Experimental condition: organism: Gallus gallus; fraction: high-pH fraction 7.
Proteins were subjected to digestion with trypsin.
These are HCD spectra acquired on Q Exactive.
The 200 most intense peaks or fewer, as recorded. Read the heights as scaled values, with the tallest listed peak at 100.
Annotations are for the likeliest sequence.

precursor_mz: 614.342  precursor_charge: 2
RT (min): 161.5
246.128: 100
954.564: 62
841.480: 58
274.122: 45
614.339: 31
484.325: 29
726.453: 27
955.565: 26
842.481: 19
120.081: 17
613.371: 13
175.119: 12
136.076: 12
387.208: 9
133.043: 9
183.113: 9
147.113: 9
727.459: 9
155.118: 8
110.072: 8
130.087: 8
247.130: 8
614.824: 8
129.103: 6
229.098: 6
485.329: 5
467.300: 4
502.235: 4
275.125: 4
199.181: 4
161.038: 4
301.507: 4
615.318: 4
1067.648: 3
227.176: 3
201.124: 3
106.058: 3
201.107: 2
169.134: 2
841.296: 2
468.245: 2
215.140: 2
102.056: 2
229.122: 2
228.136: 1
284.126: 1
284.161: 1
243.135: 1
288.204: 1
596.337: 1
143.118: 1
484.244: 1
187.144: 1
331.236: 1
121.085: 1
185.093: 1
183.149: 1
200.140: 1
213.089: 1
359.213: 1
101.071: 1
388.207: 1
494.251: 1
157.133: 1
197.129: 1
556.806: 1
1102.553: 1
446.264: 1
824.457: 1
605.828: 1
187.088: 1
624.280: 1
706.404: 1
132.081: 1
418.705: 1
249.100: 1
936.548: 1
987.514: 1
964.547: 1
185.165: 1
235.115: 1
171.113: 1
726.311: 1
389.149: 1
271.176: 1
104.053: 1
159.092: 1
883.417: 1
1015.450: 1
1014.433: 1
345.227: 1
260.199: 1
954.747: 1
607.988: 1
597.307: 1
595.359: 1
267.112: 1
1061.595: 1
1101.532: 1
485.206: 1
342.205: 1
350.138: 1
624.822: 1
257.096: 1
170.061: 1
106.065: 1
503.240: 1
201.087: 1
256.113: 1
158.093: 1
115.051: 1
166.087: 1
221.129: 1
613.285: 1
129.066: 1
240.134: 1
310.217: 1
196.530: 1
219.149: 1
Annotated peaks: 175.119 [y1 +R]; 288.204 [y2 +L]; 484.325 [y4 +PV]; 726.453 [y6 +LE]; 841.480 [y7 +D]; 954.564 [y8 +I]; 1067.648 [y9 +L]; 274.122 [b2 +C[Carbamidomethyl]L]; 387.208 [b3 +I]; 502.235 [b4 +D]; 158.093 [y1-NH3]; 271.176 [y2-NH3]; 467.300 [y4-NH3]; 595.359 [y5-H2O]; 596.337 [y5-NH3]; 824.457 [y7-NH3]; 936.548 [y8-H2O]; 256.113 [b2-H2O]; 597.307 [b5-H2O]; 133.043 [a1]; 246.128 [a2]; 359.213 [a3]; 605.828 [p-NH3++]; 169.134 [internal PV-CO]; 197.129 [internal PV]; 199.181 [internal LI-CO]; 215.140 [internal LE-CO]; 227.176 [internal LI]; 243.135 [internal LE]; 342.205 [internal LID]; 102.056 [imm(E)]; 247.130 [a2 iso1]; 275.125 [b2 iso1]; 485.329 [y4 iso1]; 503.240 [b4 iso1]; 727.459 [y6 iso1]; 842.481 [y7 iso1]; 955.565 [y8 iso1]
Shortlist: {"C[Carbamidomethyl]LIDLEPVLR": "near certain, 99%"}
Modified residues: carbamidomethylation on C1
Formula: C54H94N14O16S
Calculated monoisotopic mass: 1226.6693 Da
Backbone bonds with an ion: 7 of 9
Organism: Gallus gallus
Order taken from the database: L5-E6, P7-V8